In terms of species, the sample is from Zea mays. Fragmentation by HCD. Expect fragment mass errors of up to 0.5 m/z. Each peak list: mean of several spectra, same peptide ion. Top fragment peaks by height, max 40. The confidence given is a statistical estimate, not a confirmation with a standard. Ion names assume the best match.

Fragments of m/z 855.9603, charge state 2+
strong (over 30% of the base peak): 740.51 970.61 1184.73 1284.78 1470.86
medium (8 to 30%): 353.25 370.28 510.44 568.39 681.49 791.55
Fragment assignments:
ion	m/z
y7	740.51
y13	1284.78
b5-H2O	510.44
Interpretation: LQNATTLGATHTVNAAK (0.60)